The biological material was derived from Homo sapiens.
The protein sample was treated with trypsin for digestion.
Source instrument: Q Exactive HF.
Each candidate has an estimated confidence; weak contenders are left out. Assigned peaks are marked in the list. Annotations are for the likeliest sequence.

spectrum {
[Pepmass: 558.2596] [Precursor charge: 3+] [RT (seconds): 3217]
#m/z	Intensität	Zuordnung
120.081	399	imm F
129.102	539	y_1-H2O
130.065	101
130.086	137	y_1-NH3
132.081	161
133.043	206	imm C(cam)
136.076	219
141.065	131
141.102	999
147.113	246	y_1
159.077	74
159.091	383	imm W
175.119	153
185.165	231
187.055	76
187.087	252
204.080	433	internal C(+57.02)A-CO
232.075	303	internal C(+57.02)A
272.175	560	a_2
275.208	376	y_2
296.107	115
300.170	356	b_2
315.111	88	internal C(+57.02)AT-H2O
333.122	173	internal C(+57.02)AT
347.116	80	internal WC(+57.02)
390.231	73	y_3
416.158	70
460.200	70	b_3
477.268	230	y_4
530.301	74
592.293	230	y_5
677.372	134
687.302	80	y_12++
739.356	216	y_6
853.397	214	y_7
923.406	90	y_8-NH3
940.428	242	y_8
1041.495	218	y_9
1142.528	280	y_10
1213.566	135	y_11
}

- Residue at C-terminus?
  It is lysine (K).

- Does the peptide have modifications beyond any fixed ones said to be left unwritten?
  Yes, it is modified: carbamidomethylation on C3.

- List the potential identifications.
  LWC(+57.02)ATTSNFDSDKK (0.99)

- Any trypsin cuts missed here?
  The chain stayed uncut after K13, which makes 1.

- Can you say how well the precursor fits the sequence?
  The mass error is +0.4 ppm, as the calculated m/z is 558.2594.